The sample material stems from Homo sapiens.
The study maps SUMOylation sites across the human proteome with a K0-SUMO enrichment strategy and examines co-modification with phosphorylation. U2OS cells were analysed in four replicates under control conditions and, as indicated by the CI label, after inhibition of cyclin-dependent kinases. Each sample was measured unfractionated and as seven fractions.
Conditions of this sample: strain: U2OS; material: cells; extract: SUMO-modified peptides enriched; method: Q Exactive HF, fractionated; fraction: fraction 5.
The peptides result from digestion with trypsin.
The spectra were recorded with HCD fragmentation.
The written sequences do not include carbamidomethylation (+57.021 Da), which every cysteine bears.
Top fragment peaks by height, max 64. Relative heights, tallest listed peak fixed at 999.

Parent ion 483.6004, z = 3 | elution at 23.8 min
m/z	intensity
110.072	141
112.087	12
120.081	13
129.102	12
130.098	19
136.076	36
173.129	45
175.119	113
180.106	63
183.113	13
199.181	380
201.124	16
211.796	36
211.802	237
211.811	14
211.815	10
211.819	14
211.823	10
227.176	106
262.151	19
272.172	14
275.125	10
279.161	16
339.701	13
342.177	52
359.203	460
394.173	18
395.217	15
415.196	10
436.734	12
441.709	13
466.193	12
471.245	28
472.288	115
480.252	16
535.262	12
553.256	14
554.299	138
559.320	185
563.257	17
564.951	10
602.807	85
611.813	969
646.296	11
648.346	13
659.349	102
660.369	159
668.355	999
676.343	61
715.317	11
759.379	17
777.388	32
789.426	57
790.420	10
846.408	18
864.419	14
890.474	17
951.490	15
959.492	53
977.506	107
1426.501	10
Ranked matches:
  ILDRYQTSLPSR: 0.99
Modified residues: none
Molecular formula: C63H105N19O20
Taxon: Homo sapiens
Measured neutral mass: 1447.779 Da
Residues whose order the peaks leave open: Y5-Q6
Marked peaks:
R-NH3 immonium: 112.09
Y immonium: 136.08
internal SL-CO: 173.13
y1: 175.12
y3++: 180.11
internal SL-H2O: 183.11
a2: 199.18
internal SL: 201.12
b2: 227.18
y2: 262.15
y3-NH3: 342.18
y3: 359.20
b6++: 395.22
b7-H2O++: 436.73
y4: 472.29
b8-H2O++: 480.25
y9++: 554.30
y5: 559.32
internal DRYQ: 563.26
y10-H2O++: 602.81
y10++: 611.81
y11-H2O++: 659.35
y6: 660.37
y11++: 668.36
b6: 789.43
b7: 890.47
y8: 951.49
b8-H2O: 959.49
b8: 977.51